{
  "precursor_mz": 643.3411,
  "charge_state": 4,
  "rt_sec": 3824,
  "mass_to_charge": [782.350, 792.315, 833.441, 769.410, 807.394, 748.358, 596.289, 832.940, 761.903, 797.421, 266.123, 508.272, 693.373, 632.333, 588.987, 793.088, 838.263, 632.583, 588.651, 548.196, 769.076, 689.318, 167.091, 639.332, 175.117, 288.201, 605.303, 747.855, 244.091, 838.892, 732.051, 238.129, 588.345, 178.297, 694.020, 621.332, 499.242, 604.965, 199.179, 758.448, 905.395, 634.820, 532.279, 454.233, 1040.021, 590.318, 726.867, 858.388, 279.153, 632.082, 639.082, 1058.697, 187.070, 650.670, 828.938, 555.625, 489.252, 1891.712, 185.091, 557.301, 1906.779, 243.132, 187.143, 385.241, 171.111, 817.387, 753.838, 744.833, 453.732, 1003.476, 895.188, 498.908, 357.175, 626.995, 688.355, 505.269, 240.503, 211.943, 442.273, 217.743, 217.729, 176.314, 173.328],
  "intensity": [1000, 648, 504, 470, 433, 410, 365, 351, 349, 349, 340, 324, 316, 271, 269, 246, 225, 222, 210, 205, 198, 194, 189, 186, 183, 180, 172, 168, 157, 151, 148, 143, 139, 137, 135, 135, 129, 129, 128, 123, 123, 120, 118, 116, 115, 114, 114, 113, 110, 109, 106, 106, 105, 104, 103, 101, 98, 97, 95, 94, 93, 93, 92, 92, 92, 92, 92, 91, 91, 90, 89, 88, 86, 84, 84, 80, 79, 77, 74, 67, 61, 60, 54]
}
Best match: H(cam)ALLEADVAAHQDRIDGITIQAR
Est. probability: 0.40
Also possible: (cam)-HALLEADVAAHQDRIDGITIQAR (0.30); something unlisted (0.30)
The peaks do not settle the modification site.
Measured neutral mass: 2569.335 Da
Assigned peaks, assuming the first: 167.091: a1 | 175.117: y1 | 238.129: a2 | 266.123: b2 | 357.175: internal ADVA | 385.241: internal GITI | 453.732: b8^2 | 489.252: b9^2 | 508.272: y13^3 | 555.625: y15^3 | 588.345: y5 | 588.651: y16^3 | 588.987: y16^3+i | 604.965: b16^3 | 605.303: b16^3+i | 621.332: b5 | 626.995: y17^3 | 639.082: prec-17^4 | 639.332: prec-17^4+i | 650.670: y18^3 | 693.373: y12^2 | 758.448: y7 | 761.903: y13^2 | 769.076: y21^3 | 769.410: y21^3+i | 797.421: y14^2 | 807.394: b7 | 832.940: y15^2 | 833.441: y15^2+i | 1040.021: y19^2

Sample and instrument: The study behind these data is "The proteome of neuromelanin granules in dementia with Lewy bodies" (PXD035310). The sample was prepared from Homo sapiens. The digesting enzyme was trypsin. Instrument = Orbitrap Fusion Lumos; fragmentation = HCD.